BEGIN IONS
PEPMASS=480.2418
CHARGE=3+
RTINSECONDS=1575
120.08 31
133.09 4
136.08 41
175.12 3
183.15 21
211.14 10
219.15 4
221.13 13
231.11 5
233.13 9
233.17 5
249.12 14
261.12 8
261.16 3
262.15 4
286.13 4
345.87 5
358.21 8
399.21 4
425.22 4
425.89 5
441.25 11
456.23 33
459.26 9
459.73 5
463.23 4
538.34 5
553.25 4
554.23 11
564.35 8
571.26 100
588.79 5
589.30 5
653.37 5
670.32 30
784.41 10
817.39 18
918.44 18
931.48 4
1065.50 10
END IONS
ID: YPLFTFVN[Deamidated]GHSR, very high, 99%
Modifications: deamidation on N8; Elemental formula: C68H95N17O18; Precursor mass error: -0.4 ppm; Intensity explained: 86%; Backbone bonds with an ion: 11 of 11; Organism: Homo sapiens; Order not shown by the fragments: none
Interpreted peaks:
571.26: y5
136.08: Imm-Y
456.23: y4
120.08: Imm-F
670.32: y6
183.15: internal-PL-CO
918.44: y8
817.39: y7
249.12: internal-FT
221.13: internal-FT-CO
554.23: y5-NH3
211.14: internal-PL
1065.50: y9
233.13: a2
459.26: internal-PLFT
358.21: internal-PLF
261.12: b2
589.30: b10(2+)
425.89: y11(3+)
459.73: y8(2+)
233.17: internal-LF-CO
231.11: internal-FT-H2O
553.25: y5-H2O
286.13: y5(2+)
399.21: y3
262.15: y2
261.16: internal-LF
175.12: y1

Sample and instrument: Source organism: Homo sapiens. The sample: run type: fraction series; strain: HEK293; material: cells; fraction: 15. The protease used was trypsin. Tandem mass spectra were obtained by HCD.